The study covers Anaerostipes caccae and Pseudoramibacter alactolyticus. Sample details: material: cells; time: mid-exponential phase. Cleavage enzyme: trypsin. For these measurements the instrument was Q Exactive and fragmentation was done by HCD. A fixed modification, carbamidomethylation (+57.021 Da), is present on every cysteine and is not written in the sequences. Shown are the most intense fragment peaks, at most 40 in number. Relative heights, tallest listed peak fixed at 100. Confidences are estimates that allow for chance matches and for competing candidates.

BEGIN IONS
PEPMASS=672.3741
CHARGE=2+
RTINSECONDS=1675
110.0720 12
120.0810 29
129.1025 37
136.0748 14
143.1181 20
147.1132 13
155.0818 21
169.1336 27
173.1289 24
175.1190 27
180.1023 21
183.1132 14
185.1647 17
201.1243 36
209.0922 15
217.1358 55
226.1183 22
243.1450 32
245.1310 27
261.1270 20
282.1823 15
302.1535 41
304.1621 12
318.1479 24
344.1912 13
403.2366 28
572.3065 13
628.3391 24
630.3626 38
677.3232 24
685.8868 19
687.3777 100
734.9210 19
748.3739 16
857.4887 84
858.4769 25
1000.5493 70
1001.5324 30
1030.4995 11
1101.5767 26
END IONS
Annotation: immonium F (120.08) | y1 (175.12) | b2-NH3 (226.12) | b2 (243.15) | y2 (304.16) | b3 (344.19) | y5 (677.32) | y8 (1000.55) | y9 (1101.58)
Assignment: NKTPIIPFEER
Assignment confidence: 0.99
Modifications: none
Calculated mass: 1342.7245 Da
Precursor mass error: +6.8 ppm
Backbone bonds with an ion: 5 of 10
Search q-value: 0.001
Protein match: Glycerol-3-phosphate cytidylyltransferase (ANACAC_00197, B0M995)
Species: Anaerostipes caccae
Residues the ladder does not order: N1-K2, P4-I6, P7-E9